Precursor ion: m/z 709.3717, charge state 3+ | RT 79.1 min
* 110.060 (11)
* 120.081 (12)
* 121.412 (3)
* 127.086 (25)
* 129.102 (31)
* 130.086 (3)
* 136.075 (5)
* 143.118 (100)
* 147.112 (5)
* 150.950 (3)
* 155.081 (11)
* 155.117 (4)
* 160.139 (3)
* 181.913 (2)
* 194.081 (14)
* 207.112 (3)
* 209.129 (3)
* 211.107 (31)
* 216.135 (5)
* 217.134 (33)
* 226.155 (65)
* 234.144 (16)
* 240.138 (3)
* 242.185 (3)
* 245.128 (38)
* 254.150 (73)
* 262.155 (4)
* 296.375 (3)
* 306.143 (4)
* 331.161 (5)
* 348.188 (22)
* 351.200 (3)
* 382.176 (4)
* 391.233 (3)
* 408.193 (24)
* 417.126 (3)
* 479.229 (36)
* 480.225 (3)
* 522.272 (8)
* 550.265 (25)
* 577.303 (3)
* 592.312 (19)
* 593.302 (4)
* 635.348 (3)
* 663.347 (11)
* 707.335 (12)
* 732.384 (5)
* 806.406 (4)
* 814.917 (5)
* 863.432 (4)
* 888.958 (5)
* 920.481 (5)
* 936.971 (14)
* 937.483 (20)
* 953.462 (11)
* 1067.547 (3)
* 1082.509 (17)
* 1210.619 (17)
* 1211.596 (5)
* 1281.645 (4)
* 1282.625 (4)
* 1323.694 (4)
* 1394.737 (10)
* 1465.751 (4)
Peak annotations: {"147.112": "y(1) +K", "234.144": "y(2) +S", "348.188": "y(3) +N", "479.229": "y(4) +M", "592.312": "y(5) +L", "707.335": "y(6) +D", "806.406": "y(7) +V", "953.462": "y(8) +F", "1082.509": "y(9) +E", "1210.619": "y(10) +K", "1323.694": "y(11) +L", "1394.737": "y(12) +A", "1465.751": "y(13) +A", "814.917": "y(14)++ +Y", "936.971": "y(16)++ +PF", "254.150": "b(2) +[+26.0157]-VQ", "351.200": "b(3) +P", "732.384": "b(6) +FYA", "129.102": "y(1)-H2O", "130.086": "y(1)-NH3", "216.135": "y(2)-H2O", "331.161": "y(3)-NH3", "226.155": "a(2)", "217.134": "int PF-CO", "242.185": "int LK", "245.128": "int PF", "306.143": "int YAA", "382.176": "int FYA", "408.193": "int PFY", "550.265": "int PFYAA", "663.347": "int PFYAAL", "120.081": "Imm-F", "136.075": "Imm-Y"}
Top hit: [+26.0157]-VQPFYAALKEFVDLMNSK [fairly confident]
Monoisotopic mass: 2125.0918 Da | Precursor mass error: +0.7 ppm | Matched intensity: 65% | Backbone bonds with an ion: 16 of 17 | From protein: Gamma-butyrobetaine dioxygenase (BBOX1, O75936) | Measured neutral mass: 2125.093 Da

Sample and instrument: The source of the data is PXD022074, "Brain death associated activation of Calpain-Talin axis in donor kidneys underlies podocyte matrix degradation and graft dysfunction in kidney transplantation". The biological material was derived from Homo sapiens. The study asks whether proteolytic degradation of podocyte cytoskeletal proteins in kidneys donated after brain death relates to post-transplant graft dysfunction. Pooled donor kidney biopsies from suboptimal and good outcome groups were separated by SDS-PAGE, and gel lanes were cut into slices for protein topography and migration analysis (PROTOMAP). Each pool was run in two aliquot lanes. Sample details: run type: fraction series; material: kidney cortex biopsy, pooled; fraction: gel slice 15. Proteins were digested with trypsin. Data acquired on Q Exactive HF.